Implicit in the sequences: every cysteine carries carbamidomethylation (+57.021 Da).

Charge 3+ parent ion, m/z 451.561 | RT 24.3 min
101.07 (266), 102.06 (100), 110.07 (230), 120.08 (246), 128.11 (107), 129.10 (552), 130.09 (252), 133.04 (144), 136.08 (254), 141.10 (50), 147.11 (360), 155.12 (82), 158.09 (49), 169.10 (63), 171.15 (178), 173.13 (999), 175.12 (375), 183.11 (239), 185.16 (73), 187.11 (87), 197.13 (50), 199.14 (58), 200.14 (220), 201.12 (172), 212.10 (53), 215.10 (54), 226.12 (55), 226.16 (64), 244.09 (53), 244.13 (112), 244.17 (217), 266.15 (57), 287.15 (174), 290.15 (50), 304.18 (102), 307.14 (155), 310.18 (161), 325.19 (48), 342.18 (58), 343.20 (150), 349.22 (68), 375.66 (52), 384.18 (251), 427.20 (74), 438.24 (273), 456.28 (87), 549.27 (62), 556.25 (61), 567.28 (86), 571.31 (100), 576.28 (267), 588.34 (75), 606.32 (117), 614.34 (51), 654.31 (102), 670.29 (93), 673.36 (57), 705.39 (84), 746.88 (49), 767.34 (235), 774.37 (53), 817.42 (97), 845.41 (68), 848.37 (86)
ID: KDVIDQSEGAYK
Confidence: very high, 99%
Elemental formula: C58H93N15O22
Explained intensity: 32%
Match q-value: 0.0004
Precursor neutral mass: 1351.661 Da
Residues the ladder does not order: K1-D2, G9-A10
Fragment ions:
147.11	y1
310.18	y2
438.24	y4
567.28	y5
654.31	y6
244.13	b2
343.20	b3
456.28	b4
571.31	b5
129.10	y1-H2O
130.09	y1-NH3
549.27	y5-H2O
226.12	b2-H2O
325.19	b3-H2O
101.07	imm. Q
102.06	imm. E
136.08	imm. Y

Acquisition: The sample was sourced from Macrostomum lignano. Sample conditions: strain: DV1; material: tail tissue; extract: deglycosylated. Protease: trypsin. Mass spectrometer: Q Exactive. Fragmentation method: HCD.